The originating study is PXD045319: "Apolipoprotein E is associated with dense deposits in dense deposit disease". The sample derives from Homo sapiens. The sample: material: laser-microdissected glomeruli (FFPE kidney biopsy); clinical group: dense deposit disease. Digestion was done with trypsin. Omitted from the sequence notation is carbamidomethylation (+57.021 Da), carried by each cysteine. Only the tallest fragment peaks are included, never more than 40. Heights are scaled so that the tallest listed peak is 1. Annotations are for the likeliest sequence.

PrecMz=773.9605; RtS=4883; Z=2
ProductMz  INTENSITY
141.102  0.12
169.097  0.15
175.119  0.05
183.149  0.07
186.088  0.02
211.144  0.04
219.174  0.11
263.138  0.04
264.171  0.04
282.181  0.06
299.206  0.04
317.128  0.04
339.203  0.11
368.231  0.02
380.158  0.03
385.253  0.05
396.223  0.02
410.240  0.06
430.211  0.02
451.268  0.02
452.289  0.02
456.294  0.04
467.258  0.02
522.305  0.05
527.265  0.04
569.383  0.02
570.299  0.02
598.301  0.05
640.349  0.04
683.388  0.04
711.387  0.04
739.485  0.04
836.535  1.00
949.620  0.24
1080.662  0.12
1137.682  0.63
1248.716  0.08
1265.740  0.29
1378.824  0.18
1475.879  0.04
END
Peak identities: y8 at 836.535, y11 at 1137.682, y12 at 1265.740, y9 at 949.620, y13 at 1378.824, b2 at 169.097, a2 at 141.102, y10 at 1080.662, int(PLQ) at 339.203, y12-NH3 at 1248.716, int(PL-CO) at 183.149, b4 at 410.240, b3 at 282.181, b6 at 598.301, y1 at 175.119, y3 at 385.253, int(PL) at 211.144, b7 at 711.387, y4 at 456.294, int(PLQGM) at 527.265, a7 at 683.388, y7 at 739.485, y14 at 1475.879, int(PLQGML) at 640.349, int(QGM) at 317.128, b3-H2O at 264.171, y3-NH3 at 368.231, int(PLQG) at 396.223, y5 at 569.383, b5 at 467.258, int(LQGM) at 430.211, int(QG) at 186.088, int(PGLLA) at 452.289
Sequence: APLQGMLPGLLAPLR
Confidence: 99%
PTMs: none; Calculated mass: 1545.9065 Da; Precursor mass error: -0.0 ppm; Backbone bonds with an ion: 12 of 14; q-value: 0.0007; Protein: Collagen alpha-3(VI) chain (COL6A3, P12111); Residues: 611-625; Precursor neutral mass: 1545.906 Da; Cleavage: one end was not made by the enzyme